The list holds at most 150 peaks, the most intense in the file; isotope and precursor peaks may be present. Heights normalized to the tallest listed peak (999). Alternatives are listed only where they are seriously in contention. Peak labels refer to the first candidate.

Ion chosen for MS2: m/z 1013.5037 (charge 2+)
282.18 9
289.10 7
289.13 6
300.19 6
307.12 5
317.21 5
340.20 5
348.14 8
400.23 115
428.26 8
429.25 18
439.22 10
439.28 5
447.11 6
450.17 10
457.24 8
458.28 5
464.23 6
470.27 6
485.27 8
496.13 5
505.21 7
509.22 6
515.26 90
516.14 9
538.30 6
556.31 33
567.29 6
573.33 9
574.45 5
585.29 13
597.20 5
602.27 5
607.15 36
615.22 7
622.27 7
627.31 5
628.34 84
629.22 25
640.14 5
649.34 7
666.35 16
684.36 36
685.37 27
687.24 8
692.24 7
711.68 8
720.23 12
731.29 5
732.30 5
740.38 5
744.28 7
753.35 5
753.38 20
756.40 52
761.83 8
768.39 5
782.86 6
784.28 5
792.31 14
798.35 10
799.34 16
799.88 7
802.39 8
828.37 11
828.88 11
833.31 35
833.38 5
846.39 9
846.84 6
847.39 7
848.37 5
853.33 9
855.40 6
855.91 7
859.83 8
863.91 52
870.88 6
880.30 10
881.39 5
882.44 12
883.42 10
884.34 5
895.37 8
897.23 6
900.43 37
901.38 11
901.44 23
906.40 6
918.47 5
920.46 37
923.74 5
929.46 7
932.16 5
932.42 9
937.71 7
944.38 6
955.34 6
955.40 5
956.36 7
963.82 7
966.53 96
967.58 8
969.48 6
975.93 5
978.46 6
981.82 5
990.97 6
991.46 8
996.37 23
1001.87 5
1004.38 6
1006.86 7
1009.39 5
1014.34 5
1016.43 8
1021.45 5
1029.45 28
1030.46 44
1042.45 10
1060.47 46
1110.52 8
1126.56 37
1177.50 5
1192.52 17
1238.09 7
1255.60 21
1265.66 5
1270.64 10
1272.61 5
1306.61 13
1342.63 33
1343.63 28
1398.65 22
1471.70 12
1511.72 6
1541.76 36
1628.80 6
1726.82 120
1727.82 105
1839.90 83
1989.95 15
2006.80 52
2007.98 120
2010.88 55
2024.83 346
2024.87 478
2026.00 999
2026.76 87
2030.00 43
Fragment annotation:
| m/z | ion |
|---|---|
| 400.23 | y3 +PQR |
| 515.26 | y4 +D |
| 628.34 | y5 +L |
| 756.40 | y6 +Q |
| 966.53 | y8 +PL |
| 1126.56 | y9 +C(cam) |
| 1255.60 | y10 +E |
| 1342.63 | y11 +S |
| 799.88 | y14^2+ +GAQ |
| 1726.82 | y15 +Q |
| 863.91 | y15^2+ |
| 1839.90 | y16 +I |
| 920.46 | y16^2+ |
| 300.19 | b3 +VSI |
| 428.26 | b4 +Q |
| 485.27 | b5 +G |
| 556.31 | b6 +A |
| 684.36 | b7 +Q |
| 900.43 | b9 +SE |
| 1060.47 | b10 +C(cam) |
| 1398.65 | b13 +PLQ |
| 1511.72 | b14 +L |
| 855.40 | y15-NH3^2+ |
| 282.18 | b3-H2O |
| 538.30 | b6-H2O |
| 666.35 | b7-H2O |
| 753.38 | b8-H2O |
| 882.44 | b9-H2O |
| 883.42 | b9-NH3 |
| 1042.45 | b10-H2O |
| 2026.00 | p |
| 685.37 | b7 isotope |
| 855.91 | y15-NH3^2+ isotope |
| 901.44 | b9 isotope |
| 1343.63 | y11 isotope |
| 1727.82 | y15 isotope |
Proposed peptides:
1. VSIQGAQSEC(cam)PLQLDPQR, 99%
Calculated monoisotopic mass: 2024.9949 Da | Mass error: -1.0 ppm | Backbone bonds with an ion: 13 of 17 | Neutral mass: 2024.993 Da

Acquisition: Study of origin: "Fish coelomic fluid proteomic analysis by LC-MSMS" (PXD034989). Digestion enzyme: trypsin. The instrument was timsTOF Pro.